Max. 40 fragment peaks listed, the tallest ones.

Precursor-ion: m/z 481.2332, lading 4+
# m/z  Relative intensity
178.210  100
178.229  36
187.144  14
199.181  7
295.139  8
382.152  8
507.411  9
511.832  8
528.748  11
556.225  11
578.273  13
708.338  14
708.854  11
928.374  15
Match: FDMIFIVKDEHNEER - very likely
Modified residues: none; Formula: C85H128N22O27S; Precursor error: -0.2 ppm; Backbone bonds with an ion: 4 of 14; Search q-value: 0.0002; Protein: DNA replication licensing factor MCM5 (MCM5, P33992); Position in protein: 514-528; Protein's organism: Homo sapiens; Order not shown by the fragments: F1-I4, F5-I6, D9-R15
Annotated peaks:
m/z 528.748: y8²⁺
m/z 578.273: y9²⁺
m/z 708.338: y11²⁺
m/z 928.374: y7

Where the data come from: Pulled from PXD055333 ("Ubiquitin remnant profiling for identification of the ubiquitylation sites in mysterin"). Source organism: Homo sapiens. Experimental condition: strain: HEK293T; material: cells; genotype: mysterin RING finger mutant (H4014N) overexpression; extract: K-ε-GG ubiquitin remnant peptide enrichment. Digest: trypsin. Instrument and fragmentation method: Orbitrap Fusion Lumos, HCD.